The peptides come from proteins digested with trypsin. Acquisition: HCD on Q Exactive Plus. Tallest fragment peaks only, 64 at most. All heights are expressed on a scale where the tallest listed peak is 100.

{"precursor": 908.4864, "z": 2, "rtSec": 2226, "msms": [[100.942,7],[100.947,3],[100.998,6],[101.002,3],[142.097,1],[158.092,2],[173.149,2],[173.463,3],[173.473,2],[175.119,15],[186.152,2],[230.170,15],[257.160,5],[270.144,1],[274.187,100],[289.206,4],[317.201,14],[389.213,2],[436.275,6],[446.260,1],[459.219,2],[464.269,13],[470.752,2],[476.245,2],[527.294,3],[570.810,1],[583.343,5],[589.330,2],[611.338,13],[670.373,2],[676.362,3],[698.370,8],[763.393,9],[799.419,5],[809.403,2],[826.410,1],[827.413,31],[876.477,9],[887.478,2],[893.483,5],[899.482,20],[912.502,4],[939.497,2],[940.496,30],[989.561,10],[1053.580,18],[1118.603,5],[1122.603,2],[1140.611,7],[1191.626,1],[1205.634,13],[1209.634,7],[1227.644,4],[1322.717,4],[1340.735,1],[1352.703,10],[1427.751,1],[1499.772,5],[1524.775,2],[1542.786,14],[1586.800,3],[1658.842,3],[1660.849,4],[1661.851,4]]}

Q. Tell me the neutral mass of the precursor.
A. A neutral mass of 1814.958 Da follows from (m/z − 1.00728) × 2.

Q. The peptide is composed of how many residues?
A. Peptide length = 14 residues.

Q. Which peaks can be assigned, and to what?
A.
- 175.119: y1 +R
- 274.187: y2 +V
- 389.213: y3 +D
- 476.245: y4 +S
- 589.330: y5 +I
- 676.362: y6 +S
- 763.393: y7 +S
- 876.477: y8 +I
- 989.561: y9 +I
- 1118.603: y10 +E
- 1205.634: y11 +S
- 1352.703: y12 +F
- 1499.772: y13 +F
- 317.201: b1 +[+229.1629]-S
- 464.269: b2 +F
- 611.338: b3 +F
- 698.370: b4 +S
- 827.413: b5 +E
- 940.496: b6 +I
- 1053.580: b7 +I
- 1140.611: b8 +S
- 1227.644: b9 +S
- 1340.735: b10 +I
- 1427.751: b11 +S
- 1542.786: b12 +D
- 158.092: y1-NH3
- 257.160: y2-NH3
- 459.219: y4-NH3
- 446.260: b2-H2O
- 809.403: b5-H2O
- 1122.603: b8-H2O
- 1209.634: b9-H2O
- 1322.717: b10-H2O
- 1524.775: b12-H2O
- 289.206: a1
- 436.275: a2
- 583.343: a3
- 670.373: a4
- 799.419: a5
- 912.502: a6
- 899.482: precursor-H2O²⁺
- 230.170: cleaved tag

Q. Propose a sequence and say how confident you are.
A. [+229.1629]-SFFSEIISSISDVR
How sure: 99%

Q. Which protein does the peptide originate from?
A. Protein phosphatase PP2A regulatory subunit B (CTHT_0010180, G0S0I9, Chaetomium thermophilum), residues 287 to 300.

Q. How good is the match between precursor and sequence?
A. A theoretical m/z of 908.4881 puts the error at -1.9 ppm.

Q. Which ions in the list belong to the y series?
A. y1, y2, y3, y4, y5, y6, y7, y8, y9, y10, y11, y12 and y13.